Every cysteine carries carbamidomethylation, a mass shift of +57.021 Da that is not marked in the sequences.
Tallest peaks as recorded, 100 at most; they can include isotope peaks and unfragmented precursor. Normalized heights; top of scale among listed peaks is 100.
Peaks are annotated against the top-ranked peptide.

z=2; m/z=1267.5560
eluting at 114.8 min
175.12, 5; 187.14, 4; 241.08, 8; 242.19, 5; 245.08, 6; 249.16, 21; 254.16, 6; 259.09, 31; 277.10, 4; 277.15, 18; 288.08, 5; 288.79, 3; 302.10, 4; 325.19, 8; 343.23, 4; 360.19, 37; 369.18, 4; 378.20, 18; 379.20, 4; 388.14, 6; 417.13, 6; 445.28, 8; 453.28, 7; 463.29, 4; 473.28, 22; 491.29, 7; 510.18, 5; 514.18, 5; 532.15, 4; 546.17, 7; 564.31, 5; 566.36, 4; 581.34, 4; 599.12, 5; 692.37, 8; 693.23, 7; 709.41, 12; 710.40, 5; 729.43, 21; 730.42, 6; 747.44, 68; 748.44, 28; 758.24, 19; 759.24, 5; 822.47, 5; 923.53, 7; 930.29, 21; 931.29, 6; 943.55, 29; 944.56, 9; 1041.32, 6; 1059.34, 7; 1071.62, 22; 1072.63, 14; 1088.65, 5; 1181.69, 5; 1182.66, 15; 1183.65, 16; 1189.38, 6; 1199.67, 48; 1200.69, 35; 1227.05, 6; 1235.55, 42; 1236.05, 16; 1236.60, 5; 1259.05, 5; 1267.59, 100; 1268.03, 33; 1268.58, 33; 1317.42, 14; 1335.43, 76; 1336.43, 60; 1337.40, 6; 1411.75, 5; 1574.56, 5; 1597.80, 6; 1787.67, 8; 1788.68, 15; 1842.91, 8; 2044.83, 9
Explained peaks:
277.10: y2
693.23: y6
1335.43: y12
1787.67: y16
277.15: b2
378.20: b3
491.29: b4
747.44: b6
943.55: b8
1071.62: b9
1199.67: b10
1411.75: b12
1597.80: b14
259.09: y2-H2O
388.14: y3-H2O
1317.42: y12-H2O
360.19: b3-H2O
473.28: b4-H2O
729.43: b6-H2O
730.42: b6-NH3
1182.66: b10-NH3
249.16: a2
463.29: a4
1259.05: prec-NH3++
242.19: int IK
245.08: int DE
288.08: int DGD
302.10: int DAD
325.19: int QPV
343.23: int TIK
417.13: int DADD
514.18: int PDADD
379.20: b3 M+1
748.44: b6 M+1
1072.63: b9 M+1
1336.43: y12 M+1
1788.68: y16 M+1
Likeliest peptide: YLTIKQPVQQPDADDEDGDEEE
Match confidence: confident, 99%
Mods: none
Elemental formula: C106H160N26O46
Calculated monoisotopic mass: 2533.0980 Da
Error: -0.2 ppm
Intensity explained: 56%
Backbone bonds with an ion: 11 of 21
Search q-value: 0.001

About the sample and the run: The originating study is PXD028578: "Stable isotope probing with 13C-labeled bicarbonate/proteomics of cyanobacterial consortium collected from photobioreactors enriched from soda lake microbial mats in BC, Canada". Recorded for this sample: organism: cyanobacterial consortium (Candidatus Phormidium alkaliphilum with heterotrophic bacteria); material: cell pellet; treatment: 13C-bicarbonate (2% 13C); setting: stirred photobioreactor, 16:8 h light:dark. Digestion: trypsin. Tandem mass spectra were obtained on Q Exactive by means of HCD fragmentation.